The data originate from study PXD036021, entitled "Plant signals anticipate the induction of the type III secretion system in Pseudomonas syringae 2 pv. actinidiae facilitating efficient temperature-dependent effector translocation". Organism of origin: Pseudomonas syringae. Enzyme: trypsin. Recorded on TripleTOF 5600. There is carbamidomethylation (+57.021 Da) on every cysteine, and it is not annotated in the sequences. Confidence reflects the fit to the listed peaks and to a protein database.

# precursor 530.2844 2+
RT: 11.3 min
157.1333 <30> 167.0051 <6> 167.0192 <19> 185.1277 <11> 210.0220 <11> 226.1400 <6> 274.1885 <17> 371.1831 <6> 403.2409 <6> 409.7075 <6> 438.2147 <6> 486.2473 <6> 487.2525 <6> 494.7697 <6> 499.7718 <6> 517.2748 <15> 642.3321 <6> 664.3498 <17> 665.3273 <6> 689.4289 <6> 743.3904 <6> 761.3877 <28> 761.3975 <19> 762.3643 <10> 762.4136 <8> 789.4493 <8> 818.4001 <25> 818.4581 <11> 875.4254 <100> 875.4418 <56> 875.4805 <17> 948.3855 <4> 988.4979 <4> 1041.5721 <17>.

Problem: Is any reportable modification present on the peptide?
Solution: No.

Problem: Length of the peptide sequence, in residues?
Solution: It has 10 residues.

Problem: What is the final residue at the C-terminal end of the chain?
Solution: Arginine (R)

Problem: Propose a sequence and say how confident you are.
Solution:
1. ALGGPFNEVR - firm, 99%

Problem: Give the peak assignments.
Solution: 875.4418 (y8), 157.1333 (a2), 818.4001 (y7), 761.3975 (y6), 664.3498 (y5), 274.1885 (y2), 517.2748 (y4), 185.1277 (b2), 486.2473 (y9-NH3²⁺), 743.3904 (y6-H2O), 409.7075 (y7²⁺), 438.2147 (y8²⁺), 494.7697 (y9²⁺)

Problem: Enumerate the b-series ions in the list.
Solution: b2.

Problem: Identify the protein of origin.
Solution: 2-dehydro-3-deoxy-phosphogluconate aldolase (YA0595_16690, A0AAW4E673), residues 160 to 169; it is shared, with other genes numbering 5.

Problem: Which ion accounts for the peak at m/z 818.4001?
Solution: What appears at m/z 818.4001 is y7, namely the last 7 residues (GPFNEVR), charge 1+.